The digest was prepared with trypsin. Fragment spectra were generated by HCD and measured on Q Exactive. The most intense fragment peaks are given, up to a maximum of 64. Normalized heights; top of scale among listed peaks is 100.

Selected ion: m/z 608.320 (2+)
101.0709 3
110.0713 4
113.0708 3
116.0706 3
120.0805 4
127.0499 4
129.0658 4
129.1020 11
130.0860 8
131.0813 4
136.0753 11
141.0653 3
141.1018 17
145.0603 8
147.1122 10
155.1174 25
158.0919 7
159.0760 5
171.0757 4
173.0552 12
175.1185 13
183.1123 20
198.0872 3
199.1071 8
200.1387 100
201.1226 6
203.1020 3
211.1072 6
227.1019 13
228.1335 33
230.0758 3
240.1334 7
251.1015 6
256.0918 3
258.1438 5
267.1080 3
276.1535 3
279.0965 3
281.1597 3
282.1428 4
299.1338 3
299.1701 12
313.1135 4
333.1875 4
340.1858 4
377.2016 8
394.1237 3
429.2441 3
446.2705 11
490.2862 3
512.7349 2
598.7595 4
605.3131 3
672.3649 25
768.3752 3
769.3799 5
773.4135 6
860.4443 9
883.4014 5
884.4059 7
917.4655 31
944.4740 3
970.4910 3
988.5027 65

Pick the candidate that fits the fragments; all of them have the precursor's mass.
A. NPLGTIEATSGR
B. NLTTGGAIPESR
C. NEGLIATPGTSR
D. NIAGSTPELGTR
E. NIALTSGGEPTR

Choice D (NIAGSTPELGTR). Matching the b and y ions to the spectrum gives 1 for A, 4 for B, 1 for C, 10 for D and 5 for E.

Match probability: 99%
Ions assigned:
ion	m/z
internal AG-28	101.07
internal GS-18	127.05
internal AG	129.07
internal GT-28	131.08
internal GT-18	141.07
internal GS	145.06
y1-17	158.09
internal GT	159.08
y1	175.12
internal TP	199.11
a2	200.14
b2-17	211.11
internal PE	227.10
b2	228.13
b3-18	281.16
b3-17	282.14
b3	299.17
y3	333.19
internal PEL	340.19
y4-17	429.24
y4	446.27
y6	672.36
y7	773.41
y8	860.44
y9	917.47
y10-18	970.49
y10	988.50